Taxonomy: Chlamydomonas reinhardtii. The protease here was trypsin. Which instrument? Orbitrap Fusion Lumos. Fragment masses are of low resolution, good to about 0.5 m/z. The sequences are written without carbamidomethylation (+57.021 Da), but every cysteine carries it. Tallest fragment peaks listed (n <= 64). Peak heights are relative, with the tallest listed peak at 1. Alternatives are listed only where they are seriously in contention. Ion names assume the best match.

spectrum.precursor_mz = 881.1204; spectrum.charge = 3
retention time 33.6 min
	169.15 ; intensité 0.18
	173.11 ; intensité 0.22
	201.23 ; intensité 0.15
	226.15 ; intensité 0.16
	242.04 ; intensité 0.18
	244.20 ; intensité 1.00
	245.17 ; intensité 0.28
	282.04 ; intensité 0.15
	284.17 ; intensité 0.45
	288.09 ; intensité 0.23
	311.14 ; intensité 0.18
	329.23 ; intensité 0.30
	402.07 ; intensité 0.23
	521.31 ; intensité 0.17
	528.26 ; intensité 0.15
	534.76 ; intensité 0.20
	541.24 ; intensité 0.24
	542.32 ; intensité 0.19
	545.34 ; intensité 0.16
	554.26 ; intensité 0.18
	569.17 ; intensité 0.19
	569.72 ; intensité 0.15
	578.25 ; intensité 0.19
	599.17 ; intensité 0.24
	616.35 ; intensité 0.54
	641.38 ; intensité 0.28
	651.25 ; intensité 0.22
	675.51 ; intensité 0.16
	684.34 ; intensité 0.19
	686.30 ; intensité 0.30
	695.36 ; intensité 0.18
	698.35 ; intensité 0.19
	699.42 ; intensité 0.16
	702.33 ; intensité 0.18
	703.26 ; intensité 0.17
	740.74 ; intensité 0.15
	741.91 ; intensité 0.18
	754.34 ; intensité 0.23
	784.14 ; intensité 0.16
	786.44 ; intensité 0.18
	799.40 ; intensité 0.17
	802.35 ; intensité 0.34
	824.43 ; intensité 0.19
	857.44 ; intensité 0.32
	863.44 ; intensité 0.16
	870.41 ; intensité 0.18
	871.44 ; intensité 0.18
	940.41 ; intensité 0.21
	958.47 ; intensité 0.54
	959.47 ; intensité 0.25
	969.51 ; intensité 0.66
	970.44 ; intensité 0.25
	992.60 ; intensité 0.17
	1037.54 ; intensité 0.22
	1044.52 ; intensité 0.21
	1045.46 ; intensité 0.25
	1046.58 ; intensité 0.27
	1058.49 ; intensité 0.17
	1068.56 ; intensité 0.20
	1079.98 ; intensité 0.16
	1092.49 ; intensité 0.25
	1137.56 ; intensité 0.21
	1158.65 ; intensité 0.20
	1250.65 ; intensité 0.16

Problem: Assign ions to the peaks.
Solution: 244.20 (y2 +PK), 528.26 (y5 +NAV), 675.51 (y6 +F), 958.47 (y9 +PAD), 1045.46 (y10 +S), 1158.65 (y11 +L), 329.23 (b4), 541.24 (b6 +PD), 799.40 (b9 +GSN), 870.41 (b10 +A), 969.51 (b11 +V), 1068.56 (b12 +V), 578.25 (b13²⁺ +S), 226.15 (y2-H2O), 311.14 (b4-H2O), 1137.56 (b13-H2O), 1250.65 (b14-H2O), 959.47 (y9 M+1), 970.44 (b11 M+1)

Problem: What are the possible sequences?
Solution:
1) IGASPDGSNAVVSLQSLSPADFNAVPK [very high]

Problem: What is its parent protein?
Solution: Uncharacterized protein (CHLRE_06g270750v5, A0A2K3DND3), residues 392 to 418.